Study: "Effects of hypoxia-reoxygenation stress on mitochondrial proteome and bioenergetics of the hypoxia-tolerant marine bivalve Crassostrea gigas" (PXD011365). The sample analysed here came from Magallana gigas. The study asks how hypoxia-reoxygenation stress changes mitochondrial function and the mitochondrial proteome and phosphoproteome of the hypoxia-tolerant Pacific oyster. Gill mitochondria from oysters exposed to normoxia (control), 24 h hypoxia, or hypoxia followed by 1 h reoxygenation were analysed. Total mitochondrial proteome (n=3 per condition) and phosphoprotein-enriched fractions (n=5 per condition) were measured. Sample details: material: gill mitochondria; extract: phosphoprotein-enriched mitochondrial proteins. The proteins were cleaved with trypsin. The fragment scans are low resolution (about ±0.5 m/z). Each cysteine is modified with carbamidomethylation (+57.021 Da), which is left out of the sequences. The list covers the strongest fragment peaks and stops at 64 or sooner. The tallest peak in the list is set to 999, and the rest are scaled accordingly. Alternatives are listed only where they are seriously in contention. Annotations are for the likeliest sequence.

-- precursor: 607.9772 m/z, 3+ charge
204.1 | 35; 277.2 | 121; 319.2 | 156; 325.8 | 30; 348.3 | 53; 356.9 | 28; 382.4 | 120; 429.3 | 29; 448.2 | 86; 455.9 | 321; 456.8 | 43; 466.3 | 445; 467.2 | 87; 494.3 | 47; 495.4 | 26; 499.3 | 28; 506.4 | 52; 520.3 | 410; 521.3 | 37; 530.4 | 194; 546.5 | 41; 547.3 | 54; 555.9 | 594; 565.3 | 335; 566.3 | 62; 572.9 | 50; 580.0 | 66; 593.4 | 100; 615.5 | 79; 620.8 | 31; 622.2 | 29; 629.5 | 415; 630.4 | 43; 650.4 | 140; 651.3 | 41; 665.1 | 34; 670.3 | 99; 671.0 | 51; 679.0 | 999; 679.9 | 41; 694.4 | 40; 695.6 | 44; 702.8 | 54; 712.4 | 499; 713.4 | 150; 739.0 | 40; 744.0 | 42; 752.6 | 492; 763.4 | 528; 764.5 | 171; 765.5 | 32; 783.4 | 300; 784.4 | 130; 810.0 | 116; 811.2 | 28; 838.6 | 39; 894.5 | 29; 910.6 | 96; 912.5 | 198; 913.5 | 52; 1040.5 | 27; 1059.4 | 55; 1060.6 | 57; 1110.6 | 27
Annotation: 204.1 y2 +GK; 319.2 y3 +D; 466.3 y4 +F; 565.3 y5 +V; 712.4 y6 +F; 783.4 y7 +A; 912.5 y8 +E; 530.4 y9^2 +F; 615.5 y11^2 +GL; 665.1 y12^2 +V; 494.3 b4; 593.4 b5 +V; 650.4 b6 +G; 325.8 b6^2; 763.4 b7 +L; 382.4 b7^2; 910.6 b8 +F; 455.9 b8^2; 520.3 b9^2 +E; 1110.6 b10 +A; 555.9 b10^2; 629.5 b11^2 +F; 679.0 b12^2 +V; 752.6 b13^2 +F; 810.0 b14^2 +D; 838.6 b15^2 +G; 694.4 y6-H2O; 894.5 y8-H2O; 670.3 b12-H2O^2 or b12-NH3^2; 467.2 y4+i; 566.3 y5+i; 651.3 b6+i; 713.4 y6+i; 764.5 b7+i; 784.4 y7+i; 913.5 y8+i
Proposed peptide: HENIVGLFEAFVFDGK - 0.99
Chemical formula: C86H124N20O24; Error: +0.0 ppm; Matched intensity: 86%; Neutral mass: 1820.910 Da